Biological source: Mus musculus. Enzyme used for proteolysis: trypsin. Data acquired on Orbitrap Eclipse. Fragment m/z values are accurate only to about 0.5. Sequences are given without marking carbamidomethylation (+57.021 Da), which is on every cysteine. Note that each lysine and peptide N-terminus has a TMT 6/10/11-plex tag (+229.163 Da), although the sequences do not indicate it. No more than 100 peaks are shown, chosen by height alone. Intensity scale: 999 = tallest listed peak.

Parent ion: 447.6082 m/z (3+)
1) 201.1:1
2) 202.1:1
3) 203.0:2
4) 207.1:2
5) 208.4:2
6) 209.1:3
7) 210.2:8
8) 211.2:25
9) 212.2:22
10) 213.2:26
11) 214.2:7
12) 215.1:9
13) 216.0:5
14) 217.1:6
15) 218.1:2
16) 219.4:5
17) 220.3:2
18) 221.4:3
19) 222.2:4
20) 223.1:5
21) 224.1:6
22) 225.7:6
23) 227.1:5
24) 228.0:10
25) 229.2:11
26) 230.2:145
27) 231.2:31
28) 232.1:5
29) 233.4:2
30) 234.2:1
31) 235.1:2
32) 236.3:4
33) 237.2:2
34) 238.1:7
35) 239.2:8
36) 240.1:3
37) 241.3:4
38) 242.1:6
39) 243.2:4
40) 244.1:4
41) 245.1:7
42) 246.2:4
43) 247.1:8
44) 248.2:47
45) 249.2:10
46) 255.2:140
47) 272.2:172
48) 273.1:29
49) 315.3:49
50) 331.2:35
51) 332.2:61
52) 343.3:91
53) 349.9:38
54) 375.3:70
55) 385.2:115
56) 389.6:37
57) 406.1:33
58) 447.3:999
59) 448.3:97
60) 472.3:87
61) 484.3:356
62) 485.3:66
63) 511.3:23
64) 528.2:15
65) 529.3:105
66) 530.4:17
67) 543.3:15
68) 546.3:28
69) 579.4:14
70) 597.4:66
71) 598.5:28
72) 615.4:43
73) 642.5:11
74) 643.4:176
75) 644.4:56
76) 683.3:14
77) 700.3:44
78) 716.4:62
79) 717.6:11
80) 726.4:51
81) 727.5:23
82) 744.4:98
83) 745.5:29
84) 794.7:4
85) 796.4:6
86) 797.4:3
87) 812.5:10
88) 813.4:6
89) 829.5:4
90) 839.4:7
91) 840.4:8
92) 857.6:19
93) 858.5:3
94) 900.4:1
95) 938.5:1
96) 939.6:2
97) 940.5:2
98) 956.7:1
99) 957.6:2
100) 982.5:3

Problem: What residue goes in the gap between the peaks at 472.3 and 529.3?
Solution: The separation is 57.0, consistent with glycine (G) at residue mass 57.0.

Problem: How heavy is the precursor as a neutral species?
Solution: The expression (m/z − 1.00728) × 3 evaluates to 1339.803 Da.

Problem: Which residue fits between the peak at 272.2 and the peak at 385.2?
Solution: They sit 113.0 apart, and that matches leucine or isoleucine (L/I) (residue mass 113.1).

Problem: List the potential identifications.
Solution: IEGNTLVIPR, 99%

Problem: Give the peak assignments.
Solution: y2-NH3 255.2, y2 272.2, a1 315.3, b1 343.3, y6^2 349.9, y3 385.2, b2 472.3, y4 484.3, y4 iso1 485.3, b3-H2O 511.3, b3 529.3, b3 iso1 530.4, y5 597.4, y5 iso1 598.5, a4 615.4, b4 643.4, b4 iso1 644.4, b5-H2O 726.4, b5-H2O iso1 727.5, b5 744.4, b5 iso1 745.5, y7 812.5, y7 iso1 813.4, b6-NH3 840.4, b6 857.6, b6 iso1 858.5